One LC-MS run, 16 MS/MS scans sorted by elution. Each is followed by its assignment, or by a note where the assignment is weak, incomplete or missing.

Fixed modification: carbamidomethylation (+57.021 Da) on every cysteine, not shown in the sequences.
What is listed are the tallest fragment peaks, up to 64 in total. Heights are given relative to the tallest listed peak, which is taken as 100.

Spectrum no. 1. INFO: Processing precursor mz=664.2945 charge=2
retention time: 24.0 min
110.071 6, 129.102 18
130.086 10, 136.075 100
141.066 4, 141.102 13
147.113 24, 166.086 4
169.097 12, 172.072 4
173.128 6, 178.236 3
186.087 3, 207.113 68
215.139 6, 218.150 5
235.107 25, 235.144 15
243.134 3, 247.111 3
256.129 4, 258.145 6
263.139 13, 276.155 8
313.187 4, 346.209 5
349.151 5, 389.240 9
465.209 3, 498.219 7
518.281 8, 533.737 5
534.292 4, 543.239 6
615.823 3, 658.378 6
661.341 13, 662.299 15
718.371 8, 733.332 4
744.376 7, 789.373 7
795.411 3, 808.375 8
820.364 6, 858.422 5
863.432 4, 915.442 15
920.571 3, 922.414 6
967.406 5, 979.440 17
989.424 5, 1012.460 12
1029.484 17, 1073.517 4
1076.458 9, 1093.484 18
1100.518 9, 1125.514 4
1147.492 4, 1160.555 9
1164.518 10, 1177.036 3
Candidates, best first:
1. YANGNM(ox)E(me)ELEK (0.85)
Marked peaks:
ion	m/z
y1-H2O	129.102
y1-NH3	130.086
Imm-Y	136.075
y1	147.113
int(NG)	172.072
int(AN)	186.087
a2	207.113
int(EL-CO)	215.139
b2	235.107
int(EL)	243.134
y2-H2O	258.145
y2	276.155
b3	349.151
y3	389.240
y4	518.281
y5	661.341
y6-CH4SO	744.376
y6	808.375
y7-CH4SO	858.422
y8-CH4SO	915.442
y7	922.414
y8	979.440
y9-CH4SO	1029.484
y9-NH3	1076.458
y9	1093.484
y10-CH4SO	1100.518
y10-NH3	1147.492
y10	1164.518

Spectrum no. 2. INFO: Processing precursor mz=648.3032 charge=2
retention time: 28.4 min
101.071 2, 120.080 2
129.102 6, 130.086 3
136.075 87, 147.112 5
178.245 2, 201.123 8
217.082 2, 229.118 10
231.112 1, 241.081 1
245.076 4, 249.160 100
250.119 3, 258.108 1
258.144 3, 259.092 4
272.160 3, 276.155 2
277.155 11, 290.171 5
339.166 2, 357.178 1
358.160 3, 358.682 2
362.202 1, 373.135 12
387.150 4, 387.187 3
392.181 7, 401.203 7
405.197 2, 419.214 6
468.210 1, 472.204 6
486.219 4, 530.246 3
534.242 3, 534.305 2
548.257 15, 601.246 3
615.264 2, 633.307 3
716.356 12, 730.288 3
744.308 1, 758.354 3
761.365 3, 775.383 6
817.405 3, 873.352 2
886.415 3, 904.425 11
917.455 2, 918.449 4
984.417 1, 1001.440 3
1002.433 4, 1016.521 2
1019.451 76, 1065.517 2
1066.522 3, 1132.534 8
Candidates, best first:
1. YIDEQVEEE(me)K (0.70)
2. YIDEQVEE(me)EK (0.15)
3. YIDEQVE(me)EEK (0.05)
Marked peaks (best match):
ion	m/z
Imm-Q	101.071
y1-H2O	129.102
y1-NH3	130.086
Imm-Y	136.075
y1	147.112
int(ID-CO)	201.123
int(DE-CO)	217.082
int(ID)	229.118
int(EE-H2O)	241.081
int(DE)	245.076
a2	249.160
int(EQ)	258.108
int(EE)	259.092
y2-H2O	272.160
b2	277.155
y2	290.171
int(EQV-H2O)	339.166
int(EQV)	357.178
int(IDE)	358.160
int(DEQ)	373.135
b3	392.181
y3-H2O	401.203
y3	419.214
int(DEQV)	472.204
int(IDEQ)	486.219
y4-H2O	530.246
y4	548.257
y6-NH3	758.354
y6	775.383
y7-H2O	886.415
y7	904.425
y8-H2O	1001.440
y8-NH3	1002.433
y8	1019.451
y9	1132.534

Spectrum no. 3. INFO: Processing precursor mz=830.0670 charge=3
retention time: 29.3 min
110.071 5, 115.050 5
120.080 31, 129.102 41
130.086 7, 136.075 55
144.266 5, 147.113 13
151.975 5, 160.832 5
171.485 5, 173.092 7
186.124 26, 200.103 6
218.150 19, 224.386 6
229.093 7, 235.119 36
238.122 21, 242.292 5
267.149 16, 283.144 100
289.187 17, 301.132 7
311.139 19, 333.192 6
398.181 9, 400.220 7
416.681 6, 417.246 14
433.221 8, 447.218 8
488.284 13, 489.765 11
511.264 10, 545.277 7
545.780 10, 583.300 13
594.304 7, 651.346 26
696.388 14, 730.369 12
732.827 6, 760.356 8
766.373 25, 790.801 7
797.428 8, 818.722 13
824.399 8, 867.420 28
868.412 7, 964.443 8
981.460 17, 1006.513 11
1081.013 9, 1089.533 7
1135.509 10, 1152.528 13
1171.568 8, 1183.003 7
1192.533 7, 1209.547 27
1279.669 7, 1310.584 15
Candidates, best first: unassigned

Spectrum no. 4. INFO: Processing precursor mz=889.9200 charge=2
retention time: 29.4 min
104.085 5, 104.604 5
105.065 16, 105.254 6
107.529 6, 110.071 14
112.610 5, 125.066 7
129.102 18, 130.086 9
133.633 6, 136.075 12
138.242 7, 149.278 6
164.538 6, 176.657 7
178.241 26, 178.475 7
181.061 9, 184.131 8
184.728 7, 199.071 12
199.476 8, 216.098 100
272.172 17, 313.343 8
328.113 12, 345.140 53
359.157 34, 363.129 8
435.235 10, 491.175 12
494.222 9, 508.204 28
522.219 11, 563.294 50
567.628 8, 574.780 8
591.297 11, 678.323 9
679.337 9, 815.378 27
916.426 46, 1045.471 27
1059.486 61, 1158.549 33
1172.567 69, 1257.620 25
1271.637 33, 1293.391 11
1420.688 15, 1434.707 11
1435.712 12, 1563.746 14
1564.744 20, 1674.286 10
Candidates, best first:
1. SQEYVIE(me)THDQYPR (0.90)
Marked peaks:
ion	m/z
Imm-H	110.071
Imm-Y	136.075
b2-NH3	199.071
b2	216.098
y2	272.172
b3-NH3	328.113
b3	345.140
y3	435.235
b4-NH3	491.175
b4	508.204
y4	563.294
y5	678.323
y6	815.378
y7	916.426
y8	1059.486
y9	1172.567
y10	1271.637
y11	1434.707
y11 isotope	1435.712
y12	1563.746
y12 isotope	1564.744

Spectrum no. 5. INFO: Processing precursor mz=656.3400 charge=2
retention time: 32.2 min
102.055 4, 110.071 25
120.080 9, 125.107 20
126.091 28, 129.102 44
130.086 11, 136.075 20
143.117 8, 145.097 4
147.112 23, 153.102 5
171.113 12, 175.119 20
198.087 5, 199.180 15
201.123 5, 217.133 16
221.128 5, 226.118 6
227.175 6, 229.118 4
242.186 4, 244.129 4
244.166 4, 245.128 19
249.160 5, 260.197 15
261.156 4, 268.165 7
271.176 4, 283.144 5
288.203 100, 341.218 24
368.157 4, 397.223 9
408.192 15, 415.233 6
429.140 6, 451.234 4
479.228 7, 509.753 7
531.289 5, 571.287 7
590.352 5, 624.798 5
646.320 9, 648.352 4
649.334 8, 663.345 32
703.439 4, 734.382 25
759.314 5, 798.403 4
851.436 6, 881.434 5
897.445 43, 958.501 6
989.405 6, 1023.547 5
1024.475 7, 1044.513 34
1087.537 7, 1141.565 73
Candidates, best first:
1. (ac)-KPFYAPYDIR (0.90)
Marked peaks:
ion	m/z
Imm-F	120.080
Imm-Y	136.075
a1	143.117
b1	171.113
y1	175.119
int(DI-CO)	201.123
int(PF-CO)	217.133
int(DI)	229.118
int(PF)	245.128
b2	268.165
y2-NH3	271.176
y2	288.203
b3-H2O	397.223
int(PFY)	408.192
b3	415.233
int(PFYA)	479.228
y9 2+	571.287
y5-NH3	646.320
b5	649.334
y5	663.345
y6	734.382
y7	897.445
b8	1024.475
y8	1044.513
y9	1141.565

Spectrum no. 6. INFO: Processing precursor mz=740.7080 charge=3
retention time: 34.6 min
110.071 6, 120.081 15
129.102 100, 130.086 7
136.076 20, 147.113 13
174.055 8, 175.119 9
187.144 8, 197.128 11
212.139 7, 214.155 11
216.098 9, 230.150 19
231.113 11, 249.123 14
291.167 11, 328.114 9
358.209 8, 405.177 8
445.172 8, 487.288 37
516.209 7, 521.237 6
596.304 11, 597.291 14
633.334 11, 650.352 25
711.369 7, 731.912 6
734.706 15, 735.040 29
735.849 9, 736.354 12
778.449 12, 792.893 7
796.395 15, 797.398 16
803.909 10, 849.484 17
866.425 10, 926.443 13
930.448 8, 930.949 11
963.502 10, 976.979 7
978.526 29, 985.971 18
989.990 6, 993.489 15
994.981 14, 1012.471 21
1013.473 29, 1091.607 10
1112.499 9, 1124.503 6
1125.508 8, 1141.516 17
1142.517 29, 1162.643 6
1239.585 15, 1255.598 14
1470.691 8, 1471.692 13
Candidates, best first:
1. QLKEDPW(diox)EAIEAKYPVGSK (0.85)
Marked peaks:
ion	m/z
y1-H2O	129.102
y1-NH3	130.086
Imm-Y	136.076
y1	147.113
a2	214.155
y3	291.167
int(PW(diox)E)	445.172
y5	487.288
int(PW(diox)EA)	516.209
b5-H2O	596.304
b5-NH3	597.291
y6	650.352
b6	711.369
parent-H2O 3+	734.706
parent-NH3 3+	735.040
y7	778.449
y14 2+	803.909
y8	849.484
y9	978.526
y17 2+	989.990
y10	1091.607
b9-NH3	1112.499
y11	1162.643

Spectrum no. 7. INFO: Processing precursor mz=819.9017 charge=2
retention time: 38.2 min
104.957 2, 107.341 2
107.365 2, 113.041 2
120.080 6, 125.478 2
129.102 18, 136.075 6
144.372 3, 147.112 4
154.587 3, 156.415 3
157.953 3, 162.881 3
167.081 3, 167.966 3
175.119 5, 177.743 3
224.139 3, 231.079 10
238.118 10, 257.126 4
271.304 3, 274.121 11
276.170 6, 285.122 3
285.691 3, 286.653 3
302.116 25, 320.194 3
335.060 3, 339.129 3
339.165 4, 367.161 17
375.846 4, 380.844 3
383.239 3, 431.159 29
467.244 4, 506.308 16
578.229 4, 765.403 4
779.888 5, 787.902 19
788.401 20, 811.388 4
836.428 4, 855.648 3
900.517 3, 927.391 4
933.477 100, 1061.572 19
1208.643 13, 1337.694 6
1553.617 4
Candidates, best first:
1. (ac)-MGAEFKPTNDFALR (0.85)
Marked peaks:
ion	m/z
Imm-F	120.080
y1	175.119
b2	231.079
a3	274.121
int(FK)	276.170
b3	302.116
b4	431.159
y8 2+	467.244
y4	506.308
b5	578.229
parent-NH3 2+	811.388
y7	836.428
y8	933.477
y9	1061.572
y10	1208.643
y11	1337.694

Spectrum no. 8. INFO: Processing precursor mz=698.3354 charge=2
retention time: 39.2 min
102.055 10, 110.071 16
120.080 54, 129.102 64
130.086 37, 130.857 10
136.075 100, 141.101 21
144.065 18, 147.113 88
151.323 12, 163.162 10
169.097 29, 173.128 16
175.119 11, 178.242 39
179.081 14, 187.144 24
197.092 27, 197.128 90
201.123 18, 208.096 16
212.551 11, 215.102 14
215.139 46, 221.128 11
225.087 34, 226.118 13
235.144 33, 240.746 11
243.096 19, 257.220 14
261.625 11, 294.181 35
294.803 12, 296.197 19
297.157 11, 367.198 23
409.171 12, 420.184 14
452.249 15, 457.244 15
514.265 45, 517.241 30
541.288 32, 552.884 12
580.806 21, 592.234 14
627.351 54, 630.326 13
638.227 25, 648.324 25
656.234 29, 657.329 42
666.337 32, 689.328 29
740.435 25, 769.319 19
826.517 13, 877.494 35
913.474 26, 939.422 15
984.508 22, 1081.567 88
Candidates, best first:
1. (ac)-EAM(ox)EHILGYFK (0.65)
Marked peaks:
ion	m/z
Imm-E	102.055
Imm-H	110.071
Imm-F	120.080
y1-H2O	129.102
y1-NH3	130.086
Imm-Y	136.075
a1	144.065
y1	147.113
a2	215.102
b2-H2O	225.087
b2	243.096
y2	294.181
y3	457.244
y4	514.265
b5-CH4SO	592.234
y5	627.351
b5-H2O	638.227
b5	656.234
parent-CH4SO 2+	666.337
parent-H2O 2+	689.328
y6	740.435
b6	769.319
y7	877.494
b8	939.422

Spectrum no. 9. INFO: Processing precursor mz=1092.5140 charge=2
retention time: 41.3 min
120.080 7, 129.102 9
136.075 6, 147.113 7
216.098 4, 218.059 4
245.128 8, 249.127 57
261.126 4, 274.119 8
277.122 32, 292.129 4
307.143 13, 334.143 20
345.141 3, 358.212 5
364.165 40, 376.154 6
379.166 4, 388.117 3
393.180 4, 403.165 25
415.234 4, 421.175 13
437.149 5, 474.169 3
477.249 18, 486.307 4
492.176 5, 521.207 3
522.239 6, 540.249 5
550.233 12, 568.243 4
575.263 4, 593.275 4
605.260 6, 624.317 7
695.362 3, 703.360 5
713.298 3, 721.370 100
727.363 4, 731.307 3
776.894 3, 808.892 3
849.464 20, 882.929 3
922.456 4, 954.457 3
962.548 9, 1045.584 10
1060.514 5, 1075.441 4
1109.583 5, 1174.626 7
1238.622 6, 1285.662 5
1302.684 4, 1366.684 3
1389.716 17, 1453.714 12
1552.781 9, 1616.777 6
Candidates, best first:
1. M(diox)IGSFYSQEM(ox)LKPFIGCK (0.85)
Marked peaks:
ion	m/z
Imm-F	120.080
y1-H2O	129.102
Imm-Y	136.075
y1	147.113
int(SQ)	216.098
int(GC)	218.059
int(PF)	245.128
a2	249.127
int(M(ox)L)	261.126
int(GSF-H2O)	274.119
b2	277.122
int(GSF)	292.129
y2	307.143
b3	334.143
int(SQE)	345.141
int(PFI)	358.212
y3	364.165
a4	393.180
b4-H2O	403.165
int(PFIG)	415.234
b4	421.175
y4	477.249
int(LKPF)	486.307
int(SQEM(ox))	492.176
a5	540.249
b5-H2O	550.233
b5	568.243
int(PFIGC)	575.263
y5	624.317
y12-CH4SO 2+	695.362
b6-H2O	713.298
y6	721.370
y12 2+	727.363
b6	731.307
y13-CH4SO 2+	776.894
y13 2+	808.892
y7	849.464
y16-CH4SO 2+	922.456
y16 2+	954.457
y8	962.548
y9-CH4SO	1045.584
parent-CH4SO 2+	1060.514
b9	1075.441
y9	1109.583
y10-CH4SO	1174.626
y10	1238.622
y11-CH4SO	1302.684
y11	1366.684
y12-CH4SO	1389.716
y12	1453.714
y13-CH4SO	1552.781
y13	1616.777

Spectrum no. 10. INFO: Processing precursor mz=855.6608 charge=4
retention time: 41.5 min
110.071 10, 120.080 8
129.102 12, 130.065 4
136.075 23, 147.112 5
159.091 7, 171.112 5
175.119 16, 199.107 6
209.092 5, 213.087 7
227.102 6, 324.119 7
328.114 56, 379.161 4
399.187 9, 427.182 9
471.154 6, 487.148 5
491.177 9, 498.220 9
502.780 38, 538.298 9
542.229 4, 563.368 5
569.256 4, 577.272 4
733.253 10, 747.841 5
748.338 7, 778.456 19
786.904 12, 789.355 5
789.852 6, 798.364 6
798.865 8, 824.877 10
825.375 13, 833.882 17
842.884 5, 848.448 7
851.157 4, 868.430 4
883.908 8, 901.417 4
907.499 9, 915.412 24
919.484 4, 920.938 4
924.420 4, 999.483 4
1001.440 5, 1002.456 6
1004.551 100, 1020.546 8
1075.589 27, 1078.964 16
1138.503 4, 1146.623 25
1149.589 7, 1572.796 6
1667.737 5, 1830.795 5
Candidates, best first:
1. (ac)-QSDMVM(ox)VAVHLNETAYPDDVAAPESQFIKR (0.30)
2. (ac)-QSDM(ox)VMVAVHLNETAYPDDVAAPESQFIKR (0.05)
Marked peaks (best match):
ion	m/z
Imm-H	110.071
Imm-F	120.080
Imm-Y	136.075
int(VA)	171.112
y1	175.119
int(PE-CO)	199.107
int(PE-H2O)	209.092
int(PD)	213.087
int(PE)	227.102
int(PDD)	328.114
int(PDDV)	427.182
b4-NH3	487.148
int(YPDD)	491.177
int(PDDVA)	498.220
y8 2+	502.780
y9 2+	538.298
y4	563.368
int(PDDVAA)	569.256
b6-NH3	733.253
b13-H2O 2+	747.841
b13-NH3 2+	748.338
y6	778.456
y14 2+	786.904
b14-H2O 2+	798.364
b14-H2O 2+ isotope	798.865
b15-H2O 2+	833.882
b15 2+	842.884
parent-H2O 4+	851.157
y15 2+	868.430
y7	907.499
b16-H2O 2+	915.412
b16 2+	924.420
b9-H2O	1001.440
y8	1004.551
y9	1075.589
b19-H2O 2+	1078.964
b10-H2O	1138.503
y10	1146.623
y14	1572.796
b15-NH3	1667.737
b16-NH3	1830.795

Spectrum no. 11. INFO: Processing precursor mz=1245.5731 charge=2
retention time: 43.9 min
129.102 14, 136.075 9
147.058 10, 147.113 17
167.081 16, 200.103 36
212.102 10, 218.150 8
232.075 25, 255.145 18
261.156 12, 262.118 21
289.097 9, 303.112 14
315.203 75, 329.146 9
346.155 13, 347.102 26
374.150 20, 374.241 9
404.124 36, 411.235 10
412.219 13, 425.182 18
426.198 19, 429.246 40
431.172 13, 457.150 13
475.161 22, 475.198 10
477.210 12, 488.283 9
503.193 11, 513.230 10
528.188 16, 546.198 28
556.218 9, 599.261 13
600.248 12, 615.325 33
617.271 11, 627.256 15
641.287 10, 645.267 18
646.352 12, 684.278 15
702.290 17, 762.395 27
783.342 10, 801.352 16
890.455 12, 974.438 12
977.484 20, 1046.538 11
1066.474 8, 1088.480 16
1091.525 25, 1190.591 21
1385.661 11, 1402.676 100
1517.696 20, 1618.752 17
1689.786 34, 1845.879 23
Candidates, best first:
1. (carb)-AAGMGDVGVATDPDVNSQFWNPAK (0.45)
Marked peaks:
ion	m/z
y1-H2O	129.102
y1	147.113
int(NP)	212.102
y2	218.150
y3	315.203
int(DVN)	329.146
a4	346.155
b4	374.150
y4-H2O	411.235
y4-NH3	412.219
int(PDVN)	426.198
y4	429.246
b5	431.172
int(NSQF)	477.210
int(PDVNS)	513.230
b6-H2O	528.188
b6	546.198
y5	615.325
a7	617.271
b7-H2O	627.256
int(PDVNSQ)	641.287
b7	645.267
b8-H2O	684.278
b8	702.290
y6	762.395
b9-H2O	783.342
b9	801.352
y7	890.455
y8	977.484
y9	1091.525
y10	1190.591
y12-NH3	1385.661
y12	1402.676
y13	1517.696
y14	1618.752
y15	1689.786
y17	1845.879

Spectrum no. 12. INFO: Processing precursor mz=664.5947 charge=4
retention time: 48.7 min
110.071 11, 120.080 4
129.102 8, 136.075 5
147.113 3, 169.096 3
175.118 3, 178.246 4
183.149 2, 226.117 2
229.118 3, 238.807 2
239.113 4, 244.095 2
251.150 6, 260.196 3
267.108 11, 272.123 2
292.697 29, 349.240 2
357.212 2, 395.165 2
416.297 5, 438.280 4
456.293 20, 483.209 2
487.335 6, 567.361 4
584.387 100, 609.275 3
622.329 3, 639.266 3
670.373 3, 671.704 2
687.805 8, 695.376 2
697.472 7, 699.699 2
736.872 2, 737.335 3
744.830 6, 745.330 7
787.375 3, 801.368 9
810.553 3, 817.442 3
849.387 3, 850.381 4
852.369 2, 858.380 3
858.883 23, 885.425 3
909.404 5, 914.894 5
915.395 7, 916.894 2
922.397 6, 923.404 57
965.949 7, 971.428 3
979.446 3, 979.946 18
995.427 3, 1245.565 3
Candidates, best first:
1. HEQGWVDE(me)LHENLDELIPAIRK (0.80)
2. HEQGWVDELHE(me)NLDELIPAIRK (0.05)
Marked peaks (best match):
ion	m/z
Imm-H	110.071
y1-H2O	129.102
y1	147.113
int(PA)	169.096
int(LD)	229.118
a2	239.113
int(EN)	244.095
int(LH)	251.150
b2	267.108
y5 2+	292.697
y6 2+	349.240
b3	395.165
y3	416.297
int(PAIR)	438.280
y4	487.335
y5-NH3	567.361
y5	584.387
b11 2+	687.805
y6	697.472
b6	737.335
b12 2+	744.830
b12 2+ isotope	745.330
b13 2+	801.368
y7	810.553
b7	852.369
b14 2+	858.883
b15-NH3 2+	914.894
b15-NH3 2+ isotope	915.395
b15 2+	923.404
b16-NH3 2+	971.428
b16 2+	979.946
b8	995.427
b10	1245.565

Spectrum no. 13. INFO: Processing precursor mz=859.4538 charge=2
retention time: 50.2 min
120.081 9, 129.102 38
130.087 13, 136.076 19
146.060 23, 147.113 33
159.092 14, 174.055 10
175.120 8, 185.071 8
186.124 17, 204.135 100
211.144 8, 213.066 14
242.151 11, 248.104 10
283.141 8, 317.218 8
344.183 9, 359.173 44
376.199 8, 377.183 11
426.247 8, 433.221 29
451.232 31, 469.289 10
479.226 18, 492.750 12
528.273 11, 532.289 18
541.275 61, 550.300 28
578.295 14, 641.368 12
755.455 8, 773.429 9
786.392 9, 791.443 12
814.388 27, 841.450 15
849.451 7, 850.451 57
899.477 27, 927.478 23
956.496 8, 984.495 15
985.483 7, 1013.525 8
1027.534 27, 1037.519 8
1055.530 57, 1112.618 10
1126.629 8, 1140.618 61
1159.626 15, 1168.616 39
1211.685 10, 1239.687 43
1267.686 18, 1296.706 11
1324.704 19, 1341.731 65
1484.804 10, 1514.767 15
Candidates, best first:
1. INRDWAIGTLVGW(diox)GK (0.20)
2. INRDWAIGTVLGW(diox)GK (0.20)
Marked peaks (best match):
ion	m/z
y1-H2O	129.102
y1-NH3	130.087
y1	147.113
Imm-W	159.092
y2-H2O	186.124
y2	204.135
int(AIG)	242.151
y4	479.226
y5	578.295
y8	849.451
parent-H2O 2+	850.451
b9	1027.534
a10	1112.618
b10	1140.618
a11	1211.685
b11	1239.687
b12	1296.706
b13	1514.767

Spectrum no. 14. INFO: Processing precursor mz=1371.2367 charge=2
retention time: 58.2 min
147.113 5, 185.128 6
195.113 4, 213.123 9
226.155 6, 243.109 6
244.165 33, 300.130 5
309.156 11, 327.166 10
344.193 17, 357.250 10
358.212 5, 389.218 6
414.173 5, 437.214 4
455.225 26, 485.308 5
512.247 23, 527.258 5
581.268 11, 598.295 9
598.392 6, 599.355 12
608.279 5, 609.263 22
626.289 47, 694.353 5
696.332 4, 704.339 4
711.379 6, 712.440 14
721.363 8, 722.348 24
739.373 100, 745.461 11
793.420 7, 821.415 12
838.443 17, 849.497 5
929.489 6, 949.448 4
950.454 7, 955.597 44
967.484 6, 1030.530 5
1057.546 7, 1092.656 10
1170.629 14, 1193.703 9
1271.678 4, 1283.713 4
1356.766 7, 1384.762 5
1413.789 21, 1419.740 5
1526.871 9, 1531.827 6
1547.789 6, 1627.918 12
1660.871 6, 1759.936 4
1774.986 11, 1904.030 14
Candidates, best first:
1. (+26)-VSNQGNLVEFTLGYTHPIFLQLPK (0.90)
Marked peaks:
ion	m/z
y1	147.113
a2	185.128
b2-H2O	195.113
b2	213.123
y2-H2O	226.155
int(NQ)	243.109
y2	244.165
int(NQG)	300.130
b3-H2O	309.156
b3	327.166
y3	357.250
int(PIF)	358.212
int(FLQ)	389.218
int(NQGN)	414.173
b4-H2O	437.214
b4	455.225
y4	485.308
b5	512.247
a6	598.295
y5	598.392
int(PIFLQ)	599.355
b6-H2O	608.279
b6-NH3	609.263
b6	626.289
a7	711.379
int(PIFLQL)	712.440
b7-H2O	721.363
b7-NH3	722.348
b7	739.373
y6	745.461
b8-NH3	821.415
b8	838.443
b9-NH3	950.454
y8	955.597
b9	967.484
y9	1092.656
y10	1193.703
y11	1356.766
y12	1413.789
y13	1526.871
y14	1627.918
y15	1774.986
y16	1904.030

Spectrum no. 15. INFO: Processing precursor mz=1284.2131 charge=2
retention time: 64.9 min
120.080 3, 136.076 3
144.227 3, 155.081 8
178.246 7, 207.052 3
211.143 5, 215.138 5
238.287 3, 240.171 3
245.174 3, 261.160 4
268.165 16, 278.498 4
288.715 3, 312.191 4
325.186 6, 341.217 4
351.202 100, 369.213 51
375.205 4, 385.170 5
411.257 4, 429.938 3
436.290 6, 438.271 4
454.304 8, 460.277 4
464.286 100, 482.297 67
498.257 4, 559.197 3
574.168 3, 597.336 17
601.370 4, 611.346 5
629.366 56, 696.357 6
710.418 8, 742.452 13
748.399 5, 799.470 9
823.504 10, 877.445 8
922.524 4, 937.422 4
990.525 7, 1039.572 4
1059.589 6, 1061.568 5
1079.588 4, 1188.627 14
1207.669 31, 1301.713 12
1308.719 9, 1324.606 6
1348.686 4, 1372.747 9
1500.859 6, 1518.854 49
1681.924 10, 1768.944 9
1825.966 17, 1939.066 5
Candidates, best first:
1. (+26)-AGLTLFLGSYPITPATDILHELAK (0.90)
Marked peaks:
ion	m/z
Imm-F	120.080
Imm-Y	136.076
b2	155.081
int(PI)	211.143
int(LT)	215.138
a3	240.171
int(LF)	261.160
b3	268.165
int(PIT)	312.191
a4	341.217
b4-H2O	351.202
b4	369.213
int(PATD)	385.170
a5	454.304
y4	460.277
b5-H2O	464.286
b5	482.297
int(PATDI)	498.257
y5	597.336
a6	601.370
b6	629.366
y6	710.418
b7	742.452
b8	799.470
y7	823.504
y9	1039.572
y11	1207.669
y12	1308.719
y14-H2O	1500.859
y14	1518.854
y15	1681.924
y16	1768.944
y17	1825.966
y18	1939.066

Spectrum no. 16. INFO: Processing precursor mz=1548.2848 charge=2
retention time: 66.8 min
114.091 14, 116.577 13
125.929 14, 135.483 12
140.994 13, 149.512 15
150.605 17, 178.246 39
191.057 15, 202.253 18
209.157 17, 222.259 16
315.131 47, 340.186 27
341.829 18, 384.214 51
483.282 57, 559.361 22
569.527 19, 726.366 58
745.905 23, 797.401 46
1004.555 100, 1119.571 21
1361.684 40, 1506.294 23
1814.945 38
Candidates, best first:
1. (ac)-VLEVNEALEDQPELINQDPYANWILK (0.40)
Marked peaks:
ion	m/z
a1	114.091
int(NEA)	315.131
int(PEL)	340.186
b3	384.214
b4	483.282
y4	559.361
b6	726.366
b7	797.401
y8	1004.555
y9	1119.571
y11	1361.684

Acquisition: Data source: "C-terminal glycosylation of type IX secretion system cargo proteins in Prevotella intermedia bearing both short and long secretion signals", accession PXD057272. The sample analysed here came from Prevotella intermedia ATCC 25611 = DSM 20706. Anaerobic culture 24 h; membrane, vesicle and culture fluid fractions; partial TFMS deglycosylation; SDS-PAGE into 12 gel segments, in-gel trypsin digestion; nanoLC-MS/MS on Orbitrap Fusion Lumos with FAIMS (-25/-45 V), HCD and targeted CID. Sample details: strain: ATCC 25611; medium: brain-heart infusion and tryptic soy broth with hemin, vitamin K and cysteine; time: 24 h growth. Proteins were digested with trypsin. Instrument of acquisition: Orbitrap Fusion Lumos.